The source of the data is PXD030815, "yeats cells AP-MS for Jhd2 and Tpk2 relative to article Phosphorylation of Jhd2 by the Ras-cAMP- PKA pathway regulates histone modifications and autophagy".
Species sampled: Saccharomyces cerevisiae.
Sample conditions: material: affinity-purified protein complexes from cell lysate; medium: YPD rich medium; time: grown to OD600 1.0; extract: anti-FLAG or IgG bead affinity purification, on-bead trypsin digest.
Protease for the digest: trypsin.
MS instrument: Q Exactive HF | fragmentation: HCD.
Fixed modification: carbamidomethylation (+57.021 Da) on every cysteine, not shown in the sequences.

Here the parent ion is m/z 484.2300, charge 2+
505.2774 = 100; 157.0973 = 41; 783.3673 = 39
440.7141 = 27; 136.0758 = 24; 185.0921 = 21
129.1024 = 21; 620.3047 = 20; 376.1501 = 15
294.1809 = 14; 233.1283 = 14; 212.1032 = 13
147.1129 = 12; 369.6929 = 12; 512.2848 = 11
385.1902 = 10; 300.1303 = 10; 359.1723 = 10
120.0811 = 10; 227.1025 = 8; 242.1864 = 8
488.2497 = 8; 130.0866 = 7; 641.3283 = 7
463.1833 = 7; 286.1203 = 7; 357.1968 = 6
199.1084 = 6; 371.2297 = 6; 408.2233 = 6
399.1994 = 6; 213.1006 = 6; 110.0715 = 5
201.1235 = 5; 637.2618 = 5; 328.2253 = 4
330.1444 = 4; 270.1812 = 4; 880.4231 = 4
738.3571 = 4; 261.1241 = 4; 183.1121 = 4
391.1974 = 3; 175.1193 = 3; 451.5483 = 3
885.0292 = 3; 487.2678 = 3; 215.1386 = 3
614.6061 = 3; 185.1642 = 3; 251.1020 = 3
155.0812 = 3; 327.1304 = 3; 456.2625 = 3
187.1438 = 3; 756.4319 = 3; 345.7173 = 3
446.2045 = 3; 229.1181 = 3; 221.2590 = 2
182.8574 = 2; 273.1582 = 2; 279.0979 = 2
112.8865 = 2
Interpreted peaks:
- y1, 147.1129
- y2, 294.1809
- y3, 408.2233
- y4, 505.2774
- y5, 620.3047
- y6, 783.3673
- y7, 880.4231
- y7(2+), 440.7141
- b2, 185.0921
- b4, 463.1833
- y1-H2O, 129.1024
- y1-NH3, 130.0866
- y3-NH3, 391.1974
- y4-H2O, 487.2678
- y4-NH3, 488.2497
- b3-H2O, 330.1444
- a2, 157.0973
- int PN, 212.1032
- int PY-CO, 233.1283
- int YD-CO, 251.1020
- int PY, 261.1241
- int YD, 279.0979
- int DPN, 327.1304
- int PNF, 359.1723
- int PYD, 376.1501
- immonium F, 120.0811
- immonium Y, 136.0758
Possible peptides:
#1 SPYDPNFK: confident
Mods: none | Calculated monoisotopic mass: 966.4447 Da | Share of listed intensity explained: 71% | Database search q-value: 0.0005 | Protein's organism: Saccharomyces cerevisiae | Precursor neutral mass: 966.445 Da | Specificity: one end was not made by the enzyme | Order taken from the database: none